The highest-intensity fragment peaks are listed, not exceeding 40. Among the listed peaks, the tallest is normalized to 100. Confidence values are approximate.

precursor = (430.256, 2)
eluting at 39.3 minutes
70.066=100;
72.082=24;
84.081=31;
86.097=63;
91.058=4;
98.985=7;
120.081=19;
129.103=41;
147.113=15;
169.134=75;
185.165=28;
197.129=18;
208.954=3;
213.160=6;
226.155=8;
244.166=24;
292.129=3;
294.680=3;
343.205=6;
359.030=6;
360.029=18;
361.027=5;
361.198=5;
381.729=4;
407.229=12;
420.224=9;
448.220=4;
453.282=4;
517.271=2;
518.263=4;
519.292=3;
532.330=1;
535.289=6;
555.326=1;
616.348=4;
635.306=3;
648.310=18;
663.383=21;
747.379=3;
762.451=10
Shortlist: {"PVKQYPK": "99%"}
Modifications: none
Formula: C41H66N10O10
Calculated monoisotopic mass: 858.4963 Da
Backbone bonds with an ion: 6 of 6
Observed mass: 858.497 Da
Ion assignments:
70.066	imm. P
169.134	a2
129.103	y1-H2O
84.081	imm. K-NH3
244.166	y2
72.082	imm. V
663.383	y5
197.129	b2
147.113	y1
407.229	y3
762.451	y6
420.224	KQY internal
226.155	y2-H2O
535.289	y4
453.282	b4
381.729	y6^2
518.263	y4-NH3
616.348	b5
292.129	QY internal
519.292	VKQY internal

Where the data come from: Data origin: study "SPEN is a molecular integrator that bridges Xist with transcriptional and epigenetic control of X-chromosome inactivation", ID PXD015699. The origin of the sample is Mus musculus. Sample conditions: material: nuclear extract; extract: GFP-trap immunoprecipitate. The digesting enzyme was trypsin. The instrument was Q Exactive HF-X, and the fragmentation method was HCD.